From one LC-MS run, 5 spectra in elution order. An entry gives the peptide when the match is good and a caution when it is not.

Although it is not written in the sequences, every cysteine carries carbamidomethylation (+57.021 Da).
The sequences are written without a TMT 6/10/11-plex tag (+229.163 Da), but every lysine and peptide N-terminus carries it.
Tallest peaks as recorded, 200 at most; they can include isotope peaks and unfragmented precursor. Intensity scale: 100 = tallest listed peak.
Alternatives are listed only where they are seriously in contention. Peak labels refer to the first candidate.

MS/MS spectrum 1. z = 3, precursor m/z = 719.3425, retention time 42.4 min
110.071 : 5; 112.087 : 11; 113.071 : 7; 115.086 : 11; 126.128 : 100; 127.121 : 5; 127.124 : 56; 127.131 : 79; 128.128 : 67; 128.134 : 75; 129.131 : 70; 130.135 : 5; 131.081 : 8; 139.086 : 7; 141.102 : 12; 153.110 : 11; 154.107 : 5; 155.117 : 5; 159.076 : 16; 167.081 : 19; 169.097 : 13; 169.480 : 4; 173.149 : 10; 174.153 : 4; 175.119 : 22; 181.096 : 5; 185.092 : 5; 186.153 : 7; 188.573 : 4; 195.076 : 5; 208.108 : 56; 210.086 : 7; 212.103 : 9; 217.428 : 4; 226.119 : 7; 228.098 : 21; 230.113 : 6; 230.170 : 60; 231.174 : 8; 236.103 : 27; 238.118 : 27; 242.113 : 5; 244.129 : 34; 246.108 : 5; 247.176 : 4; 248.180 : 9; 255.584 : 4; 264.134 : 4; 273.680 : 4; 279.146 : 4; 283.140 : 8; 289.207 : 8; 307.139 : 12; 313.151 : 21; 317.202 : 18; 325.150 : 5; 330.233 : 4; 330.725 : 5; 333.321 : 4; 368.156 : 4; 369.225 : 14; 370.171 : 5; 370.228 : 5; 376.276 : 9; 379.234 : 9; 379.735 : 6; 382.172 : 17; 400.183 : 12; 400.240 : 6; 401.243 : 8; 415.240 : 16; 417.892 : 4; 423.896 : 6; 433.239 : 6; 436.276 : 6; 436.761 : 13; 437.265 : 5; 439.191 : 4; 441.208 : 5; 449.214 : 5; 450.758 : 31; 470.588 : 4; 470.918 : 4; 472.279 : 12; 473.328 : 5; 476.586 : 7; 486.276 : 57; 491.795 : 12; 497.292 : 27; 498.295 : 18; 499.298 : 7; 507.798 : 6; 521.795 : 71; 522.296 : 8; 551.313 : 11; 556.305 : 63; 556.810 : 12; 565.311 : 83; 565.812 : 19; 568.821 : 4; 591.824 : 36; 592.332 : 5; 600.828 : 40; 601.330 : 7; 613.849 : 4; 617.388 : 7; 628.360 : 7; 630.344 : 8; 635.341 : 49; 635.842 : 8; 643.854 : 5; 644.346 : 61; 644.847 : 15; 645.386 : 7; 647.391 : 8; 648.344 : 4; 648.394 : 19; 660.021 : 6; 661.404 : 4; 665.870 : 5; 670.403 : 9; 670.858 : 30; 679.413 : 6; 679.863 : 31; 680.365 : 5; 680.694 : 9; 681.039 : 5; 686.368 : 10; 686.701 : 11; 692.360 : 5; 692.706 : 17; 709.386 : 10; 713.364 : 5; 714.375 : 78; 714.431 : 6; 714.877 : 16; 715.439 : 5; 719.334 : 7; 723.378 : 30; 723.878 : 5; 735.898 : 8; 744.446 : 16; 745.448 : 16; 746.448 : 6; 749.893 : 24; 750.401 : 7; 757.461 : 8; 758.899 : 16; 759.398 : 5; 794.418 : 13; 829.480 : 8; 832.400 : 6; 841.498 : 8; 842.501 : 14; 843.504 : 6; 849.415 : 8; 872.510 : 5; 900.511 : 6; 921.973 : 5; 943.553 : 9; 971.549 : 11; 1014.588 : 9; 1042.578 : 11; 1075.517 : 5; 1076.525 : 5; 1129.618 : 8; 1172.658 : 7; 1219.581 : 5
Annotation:
112.087: immonium R-NH3
126.128: reporter
127.121: reporter
127.124: reporter
127.131: reporter
128.128: reporter
128.134: reporter
129.131: reporter
130.135: reporter
131.081: int(SA-CO)
141.102: int(AP-CO)
159.076: int(SA)
167.081: int(PS-H2O)
169.097: int(AP)
185.092: int(PS)
212.103: int(SAA-H2O)
226.119: y3-H2O
228.098: int(SAS-H2O)
230.113: int(SAA)
230.170: cleaved tag
231.174: cleaved tag 13C
244.129: y3
246.108: int(SAS)
313.151: y4-H3PO4
400.183: y5-H3PO4
415.240: b6^2
450.758: b7^2
486.276: b8^2
521.795: b9^2
522.296: b9^2 13C
556.305: b10-H2O^2
556.810: b10-H2O^2 13C
565.311: b10^2
565.812: b10^2 13C
591.824: b11-H2O^2
600.828: b11^2
601.330: b11^2 13C
617.388: a4
628.360: b4-NH3
635.341: b12-H2O^2
635.842: b12-H2O^2 13C
644.346: b12^2
644.847: b12^2 13C
645.386: b4
670.858: b13-H2O^2
679.863: b13^2
680.365: b13^2 13C
714.375: b14-H2O^2
714.877: b14-H2O^2 13C
723.378: b14^2
723.878: b14^2 13C
749.893: b15-H2O^2
758.899: b15^2
759.398: b15^2 13C
794.418: b16^2
829.480: b6
872.510: a7
900.511: b7
943.553: a8
971.549: b8
1014.588: a9
1042.578: b9
1129.618: b10
Peptide: RSTAPSAAASASASAAASS[Phospho]PAG
Conf.: fairly high, 95%
Runners-up: RSTAPSAAASASASAAAS[Phospho]SPAG [very low, 5%]
Positional isomers that this scan does not fully resolve.
Modifications: phosphorylation on S19
Formula: C81[13C]4H144N26[15N]O36P
Peptide ends: one end was not made by the enzyme
Order taken from the database: R1-A4, P5-S6, A17-S19, P20-G22

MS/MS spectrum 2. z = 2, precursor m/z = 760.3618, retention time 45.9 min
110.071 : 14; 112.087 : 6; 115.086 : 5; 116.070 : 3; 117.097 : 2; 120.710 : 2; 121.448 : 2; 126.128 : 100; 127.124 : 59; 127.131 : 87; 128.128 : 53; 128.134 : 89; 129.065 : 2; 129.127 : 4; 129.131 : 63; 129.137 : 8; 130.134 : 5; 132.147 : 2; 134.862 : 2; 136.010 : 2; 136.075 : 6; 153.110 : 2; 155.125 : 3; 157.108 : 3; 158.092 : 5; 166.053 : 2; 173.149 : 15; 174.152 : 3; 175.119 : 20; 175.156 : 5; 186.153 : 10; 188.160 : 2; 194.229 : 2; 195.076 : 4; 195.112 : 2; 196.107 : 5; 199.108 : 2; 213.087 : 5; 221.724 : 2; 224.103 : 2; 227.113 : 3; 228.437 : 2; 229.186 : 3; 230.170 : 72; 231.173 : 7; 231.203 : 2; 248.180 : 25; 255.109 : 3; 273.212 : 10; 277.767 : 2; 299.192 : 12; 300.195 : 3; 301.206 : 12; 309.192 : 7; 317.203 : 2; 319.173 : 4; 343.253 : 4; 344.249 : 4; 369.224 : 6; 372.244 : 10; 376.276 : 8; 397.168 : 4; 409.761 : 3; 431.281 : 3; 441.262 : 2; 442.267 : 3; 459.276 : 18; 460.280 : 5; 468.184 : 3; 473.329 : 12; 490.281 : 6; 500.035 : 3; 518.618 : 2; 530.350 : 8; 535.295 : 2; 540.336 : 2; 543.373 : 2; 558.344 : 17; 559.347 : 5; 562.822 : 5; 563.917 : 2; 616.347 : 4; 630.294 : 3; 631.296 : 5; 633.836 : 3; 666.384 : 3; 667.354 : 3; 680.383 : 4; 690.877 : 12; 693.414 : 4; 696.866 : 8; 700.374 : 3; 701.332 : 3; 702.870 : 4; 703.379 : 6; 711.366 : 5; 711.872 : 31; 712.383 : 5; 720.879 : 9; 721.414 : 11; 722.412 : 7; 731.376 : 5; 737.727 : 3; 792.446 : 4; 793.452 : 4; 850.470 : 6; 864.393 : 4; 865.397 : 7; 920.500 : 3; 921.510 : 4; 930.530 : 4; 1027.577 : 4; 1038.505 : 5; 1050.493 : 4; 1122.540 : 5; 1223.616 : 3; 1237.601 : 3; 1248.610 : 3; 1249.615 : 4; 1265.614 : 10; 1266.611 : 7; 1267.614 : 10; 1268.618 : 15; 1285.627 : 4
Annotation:
112.087: immonium R-NH3
126.128: reporter
127.124: reporter
127.131: reporter
128.128: reporter
128.134: reporter
129.127: reporter
129.131: reporter
129.137: reporter
130.134: reporter
136.075: immonium Y
157.108: y1-H2O
158.092: y1-NH3
175.119: y1
230.170: cleaved tag
231.173: cleaved tag 13C
273.212: a1
301.206: b1
319.173: y3
344.249: a2
372.244: b2
431.281: a3
441.262: b3-H2O
459.276: b3
460.280: b3 13C
530.350: a4
540.336: b4-H2O
558.344: b4
559.347: b4 13C
630.294: y8-H3PO4
693.414: a5
701.332: y9-H3PO4
711.366: p-H3PO4^2
721.414: b5
722.412: b5 13C
792.446: b6
793.452: b6 13C
864.393: y10-H3PO4
920.500: b8
921.510: b8 13C
1050.493: y12-H3PO4
Peptide: AASVYAGAGGS[Phospho]GSR
Conf.: fairly high, 90%
Runners-up: AASVYAGAGGSGS[Phospho]R [very low, 10%]
Positional isomers that this scan does not fully resolve.
Modifications: phosphorylation on S11
Formula: C57[13C]4H100N18[15N]O24P
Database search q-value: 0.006
Peptide ends: one end was not made by the enzyme
Order taken from the database: G7-A8, G9-S11, G12-S13

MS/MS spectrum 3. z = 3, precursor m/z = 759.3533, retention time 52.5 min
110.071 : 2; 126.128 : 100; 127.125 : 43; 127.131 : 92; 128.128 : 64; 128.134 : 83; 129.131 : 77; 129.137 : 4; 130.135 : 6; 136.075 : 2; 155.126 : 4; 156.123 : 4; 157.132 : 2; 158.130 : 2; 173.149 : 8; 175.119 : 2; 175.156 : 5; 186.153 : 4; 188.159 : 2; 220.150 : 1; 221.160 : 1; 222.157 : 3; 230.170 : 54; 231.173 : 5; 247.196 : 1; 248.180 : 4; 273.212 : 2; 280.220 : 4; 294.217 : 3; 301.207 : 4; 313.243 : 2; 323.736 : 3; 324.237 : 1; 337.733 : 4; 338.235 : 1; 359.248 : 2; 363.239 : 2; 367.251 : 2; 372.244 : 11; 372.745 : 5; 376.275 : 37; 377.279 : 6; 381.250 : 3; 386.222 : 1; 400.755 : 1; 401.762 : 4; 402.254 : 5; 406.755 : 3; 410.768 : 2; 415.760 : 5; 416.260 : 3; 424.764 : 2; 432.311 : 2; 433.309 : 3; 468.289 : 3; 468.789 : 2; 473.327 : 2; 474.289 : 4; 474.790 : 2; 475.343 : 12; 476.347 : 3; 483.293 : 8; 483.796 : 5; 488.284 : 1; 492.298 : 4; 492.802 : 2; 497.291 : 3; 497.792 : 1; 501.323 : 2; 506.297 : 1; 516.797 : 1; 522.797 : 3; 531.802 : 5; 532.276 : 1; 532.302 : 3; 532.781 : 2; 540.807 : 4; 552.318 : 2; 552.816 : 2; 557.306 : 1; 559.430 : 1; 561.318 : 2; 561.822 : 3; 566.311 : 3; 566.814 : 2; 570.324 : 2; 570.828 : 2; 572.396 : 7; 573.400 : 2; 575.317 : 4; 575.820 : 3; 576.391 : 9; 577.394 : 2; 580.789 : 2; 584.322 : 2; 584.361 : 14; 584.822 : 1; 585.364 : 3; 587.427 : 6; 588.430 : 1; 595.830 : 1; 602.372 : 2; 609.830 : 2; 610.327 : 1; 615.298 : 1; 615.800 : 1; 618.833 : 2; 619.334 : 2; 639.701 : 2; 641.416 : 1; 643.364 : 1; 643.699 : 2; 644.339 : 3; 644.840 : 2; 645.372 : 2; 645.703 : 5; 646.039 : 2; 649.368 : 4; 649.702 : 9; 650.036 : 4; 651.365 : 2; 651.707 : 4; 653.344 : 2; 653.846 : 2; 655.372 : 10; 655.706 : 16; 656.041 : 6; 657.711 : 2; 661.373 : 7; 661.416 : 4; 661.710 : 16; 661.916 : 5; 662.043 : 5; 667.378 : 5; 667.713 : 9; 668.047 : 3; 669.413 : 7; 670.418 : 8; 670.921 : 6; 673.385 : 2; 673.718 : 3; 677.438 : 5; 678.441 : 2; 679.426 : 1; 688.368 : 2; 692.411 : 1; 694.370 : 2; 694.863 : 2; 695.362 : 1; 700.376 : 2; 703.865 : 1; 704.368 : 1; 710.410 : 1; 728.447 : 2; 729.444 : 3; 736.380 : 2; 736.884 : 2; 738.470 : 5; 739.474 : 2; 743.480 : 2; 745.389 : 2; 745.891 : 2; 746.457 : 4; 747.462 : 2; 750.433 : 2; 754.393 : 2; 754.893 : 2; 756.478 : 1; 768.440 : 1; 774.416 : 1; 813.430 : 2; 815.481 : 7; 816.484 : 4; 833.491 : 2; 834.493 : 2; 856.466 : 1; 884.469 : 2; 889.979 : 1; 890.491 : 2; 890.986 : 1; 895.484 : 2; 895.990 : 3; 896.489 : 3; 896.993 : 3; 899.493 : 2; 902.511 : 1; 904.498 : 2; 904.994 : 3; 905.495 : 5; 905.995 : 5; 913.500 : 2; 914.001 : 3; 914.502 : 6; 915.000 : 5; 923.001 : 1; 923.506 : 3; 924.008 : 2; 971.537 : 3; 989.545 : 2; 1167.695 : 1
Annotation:
126.128: reporter
127.125: reporter
127.131: reporter
128.128: reporter
128.134: reporter
129.131: reporter
129.137: reporter
130.135: reporter
136.075: immonium Y
230.170: cleaved tag
231.173: cleaved tag 13C
294.217: b1^2
337.733: b2^2
338.235: b2^2 13C
359.248: y1-NH3
372.244: b3-H3PO4^2
372.745: b3-H3PO4^2 13C
376.275: y1
377.279: y1 13C
415.760: b4-H3PO4^2
416.260: b4-H3PO4^2 13C
475.343: y2
476.347: y2 13C
497.291: b5-H3PO4^2
497.792: b5-H3PO4^2 13C
559.430: a1
576.391: y3
577.394: y3 13C
580.789: b6-H3PO4^2
587.427: b1
588.430: b1 13C
677.438: y4
678.441: y4 13C
743.480: b3-H3PO4
746.457: y5-H3PO4
747.462: y5-H3PO4 13C
833.491: y6-H3PO4
834.493: y6-H3PO4 13C
Peptide: KSS[Phospho]SYS[Phospho]SSS[Phospho]TTVK
Conf.: very low, 20%
Runners-up: KSS[Phospho]SYSS[Phospho]SS[Phospho]TTVK [very low, 15%]; KSS[Phospho]SYSSS[Phospho]S[Phospho]TTVK [very low, 10%]; KSSS[Phospho]YSS[Phospho]SS[Phospho]TTVK [very low, 5%]
Positional isomers that this scan does not fully resolve.

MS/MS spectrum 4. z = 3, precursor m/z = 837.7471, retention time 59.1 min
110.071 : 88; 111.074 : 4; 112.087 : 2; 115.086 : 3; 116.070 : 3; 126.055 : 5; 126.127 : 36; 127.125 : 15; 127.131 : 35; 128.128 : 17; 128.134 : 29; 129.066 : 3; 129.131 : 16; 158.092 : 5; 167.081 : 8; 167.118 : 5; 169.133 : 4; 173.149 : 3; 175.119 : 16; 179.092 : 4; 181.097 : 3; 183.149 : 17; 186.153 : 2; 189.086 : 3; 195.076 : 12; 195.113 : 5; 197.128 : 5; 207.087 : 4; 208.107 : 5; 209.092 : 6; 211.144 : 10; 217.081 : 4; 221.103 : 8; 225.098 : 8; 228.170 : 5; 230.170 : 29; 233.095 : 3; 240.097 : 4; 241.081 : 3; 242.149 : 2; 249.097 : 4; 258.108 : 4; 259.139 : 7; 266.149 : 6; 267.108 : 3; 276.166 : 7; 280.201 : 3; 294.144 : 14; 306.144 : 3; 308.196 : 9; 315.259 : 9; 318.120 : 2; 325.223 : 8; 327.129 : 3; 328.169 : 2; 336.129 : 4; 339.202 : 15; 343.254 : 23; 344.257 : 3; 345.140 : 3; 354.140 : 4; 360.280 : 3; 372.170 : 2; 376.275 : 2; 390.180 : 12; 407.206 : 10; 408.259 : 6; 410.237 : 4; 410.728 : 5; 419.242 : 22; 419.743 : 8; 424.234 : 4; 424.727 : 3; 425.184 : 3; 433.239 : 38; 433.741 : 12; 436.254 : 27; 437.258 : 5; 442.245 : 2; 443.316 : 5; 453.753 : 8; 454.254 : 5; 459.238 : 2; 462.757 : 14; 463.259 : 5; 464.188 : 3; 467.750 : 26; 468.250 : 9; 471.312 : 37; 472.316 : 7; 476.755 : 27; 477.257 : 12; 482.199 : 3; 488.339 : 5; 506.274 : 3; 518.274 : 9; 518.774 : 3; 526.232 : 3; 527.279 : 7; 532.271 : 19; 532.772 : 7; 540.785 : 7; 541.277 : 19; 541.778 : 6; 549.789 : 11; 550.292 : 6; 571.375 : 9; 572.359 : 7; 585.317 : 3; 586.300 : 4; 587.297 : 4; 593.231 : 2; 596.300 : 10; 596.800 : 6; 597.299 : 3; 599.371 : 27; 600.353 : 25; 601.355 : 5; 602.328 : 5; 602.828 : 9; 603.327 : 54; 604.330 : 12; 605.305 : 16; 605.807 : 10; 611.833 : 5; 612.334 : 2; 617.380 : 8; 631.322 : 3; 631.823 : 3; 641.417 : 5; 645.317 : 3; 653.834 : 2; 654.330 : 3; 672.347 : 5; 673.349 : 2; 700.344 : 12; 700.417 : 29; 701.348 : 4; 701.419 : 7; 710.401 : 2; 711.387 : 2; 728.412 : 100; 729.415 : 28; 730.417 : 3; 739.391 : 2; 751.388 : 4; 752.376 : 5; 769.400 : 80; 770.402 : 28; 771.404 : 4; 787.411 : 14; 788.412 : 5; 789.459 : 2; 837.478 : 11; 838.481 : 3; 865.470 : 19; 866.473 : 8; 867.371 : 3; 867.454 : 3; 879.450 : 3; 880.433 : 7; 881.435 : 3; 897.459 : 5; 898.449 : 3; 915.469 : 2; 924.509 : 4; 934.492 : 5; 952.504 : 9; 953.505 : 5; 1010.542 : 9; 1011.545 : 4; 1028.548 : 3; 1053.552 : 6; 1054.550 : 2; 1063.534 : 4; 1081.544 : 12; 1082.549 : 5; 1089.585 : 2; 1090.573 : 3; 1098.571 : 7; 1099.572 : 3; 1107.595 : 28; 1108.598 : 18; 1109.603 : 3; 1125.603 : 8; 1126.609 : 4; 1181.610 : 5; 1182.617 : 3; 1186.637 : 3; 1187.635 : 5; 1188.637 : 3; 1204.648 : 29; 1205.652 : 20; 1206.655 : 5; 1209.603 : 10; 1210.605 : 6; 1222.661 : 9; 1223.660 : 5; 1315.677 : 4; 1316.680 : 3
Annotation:
110.071: immonium H
111.074: immonium H 13C
112.087: immonium R-NH3
126.127: reporter
127.125: reporter
127.131: reporter
128.128: reporter
128.134: reporter
129.131: reporter
158.092: y1-NH3
167.118: int(PP-CO)
169.133: int(PV-CO)
175.119: y1
183.149: int(PL-CO)
195.113: int(PP)
197.128: int(PV)
211.144: int(PL)
230.170: cleaved tag
233.095: int(MT)
242.149: int(LQ)
258.108: int(QQ[Deamidated])
259.139: y2-NH3
276.166: y2
308.196: int(PPL)
315.259: a1
328.169: int(PVM)
339.202: int(PLQ)
343.254: b1
344.257: b1 13C
390.180: y3-NH3
407.206: y3
424.234: b5-H2O^2
424.727: b5-NH3^2
433.239: b5^2
433.741: b5^2 13C
436.254: int(QPPL)
437.258: int(QPPL) 13C
443.316: a2
467.750: b6-H3PO4^2
468.250: b6-H3PO4^2 13C
471.312: b2
472.316: b2 13C
506.274: y4
532.271: b7-H3PO4^2
532.772: b7-H3PO4^2 13C
572.359: a3
585.317: y5-H2O
586.300: y5-NH3
596.300: b8-H3PO4^2
596.800: b8-H3PO4^2 13C
597.299: b8-H3PO4^2 13C2
600.353: b3
601.355: b3 13C
602.828: y11-H2O^2
603.327: y5
604.330: y5 13C
611.833: y11^2
612.334: y11^2 13C
672.347: y6-H2O
673.349: y6-H2O 13C
700.417: a4
701.419: a4 13C
710.401: b4-H2O
711.387: b4-NH3
728.412: b4
729.415: b4 13C
730.417: b4 13C2
769.400: y7-H2O
770.402: y7-H2O 13C
771.404: y7-H2O 13C2
787.411: y7
788.412: y7 13C
837.478: a5
838.481: a5 13C
865.470: b5
866.473: b5 13C
897.459: y8-H2O
898.449: y8-NH3
915.469: y8
934.492: b6-H3PO4
1010.542: y9-H2O
1011.545: y9-H2O 13C
1028.548: y9
1063.534: b7-H3PO4
1107.595: y10-H2O
1108.598: y10-H2O 13C
1109.603: y10-H2O 13C2
1125.603: y10
1126.609: y10 13C
1204.648: y11-H2O
1205.652: y11-H2O 13C
1206.655: y11-H2O 13C2
1222.661: y11
1223.660: y11 13C
Peptide: LQQ[Deamidated]QHS[Phospho]EQPPLQPSPVMTR
Conf.: low, 45%
Runners-up: LQQQ[Deamidated]HS[Phospho]EQPPLQPSPVMTR [low, 40%]

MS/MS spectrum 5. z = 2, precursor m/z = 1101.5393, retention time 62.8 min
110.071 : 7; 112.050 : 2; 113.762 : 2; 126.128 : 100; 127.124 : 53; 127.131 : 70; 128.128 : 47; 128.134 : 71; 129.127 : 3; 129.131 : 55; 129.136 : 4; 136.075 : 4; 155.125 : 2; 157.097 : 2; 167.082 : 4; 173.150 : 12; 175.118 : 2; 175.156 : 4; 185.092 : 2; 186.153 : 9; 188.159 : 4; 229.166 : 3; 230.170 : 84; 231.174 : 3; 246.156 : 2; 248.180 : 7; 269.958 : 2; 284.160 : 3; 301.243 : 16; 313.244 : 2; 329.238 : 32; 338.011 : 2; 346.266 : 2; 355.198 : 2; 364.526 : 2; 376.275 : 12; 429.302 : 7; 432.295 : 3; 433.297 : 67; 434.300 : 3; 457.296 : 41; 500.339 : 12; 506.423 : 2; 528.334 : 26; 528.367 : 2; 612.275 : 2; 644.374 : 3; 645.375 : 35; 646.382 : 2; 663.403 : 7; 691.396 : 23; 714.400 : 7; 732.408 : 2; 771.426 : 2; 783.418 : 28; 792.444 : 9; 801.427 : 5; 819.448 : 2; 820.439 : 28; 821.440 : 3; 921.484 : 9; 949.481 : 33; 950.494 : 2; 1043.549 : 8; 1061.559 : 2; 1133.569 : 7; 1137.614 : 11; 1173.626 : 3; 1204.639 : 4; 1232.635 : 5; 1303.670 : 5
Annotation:
126.128: reporter
127.124: reporter
127.131: reporter
128.128: reporter
128.134: reporter
129.127: reporter
129.131: reporter
129.136: reporter
136.075: immonium Y
157.097: int(PS-CO)
167.082: int(PS-H2O)
185.092: int(PS)
230.170: cleaved tag
231.174: cleaved tag 13C
284.160: int(PSV)
301.243: a1
329.238: b1
355.198: int(PSVA)
376.275: y1
429.302: a2
433.297: y2
434.300: y2 13C
457.296: b2
500.339: a3
528.334: b3
645.375: y4
646.382: y4 13C
663.403: a4
691.396: b4
714.400: y5-H2O
732.408: y5
792.444: a5
801.427: y6-H3PO4
820.439: b5
821.440: b5 13C
921.484: a6
949.481: b6
1133.569: b8
1204.639: a9
1232.635: b9
1303.670: b10
Peptide: VQAYEEPSVAS[Phospho]SPN[Deamidated]GK
Conf.: fairly high, 90%
Modifications: phosphorylation on S11 and deamidation on N14
Formula: C87[13C]8H151N20[15N]2O35P
Order taken from the database: P7-S8, P13-N14

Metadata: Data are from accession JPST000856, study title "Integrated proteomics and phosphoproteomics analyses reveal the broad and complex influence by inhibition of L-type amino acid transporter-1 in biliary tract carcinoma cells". The sample was prepared from Homo sapiens. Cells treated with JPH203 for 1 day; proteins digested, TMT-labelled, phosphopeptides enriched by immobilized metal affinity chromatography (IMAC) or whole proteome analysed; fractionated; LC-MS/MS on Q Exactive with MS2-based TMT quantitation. The sample: strain: HuCCT1; material: biliary tract cancer cells; extract: IMAC phosphopeptide enrichment. The peptides result from digestion with trypsin. These spectra were measured on Q Exactive.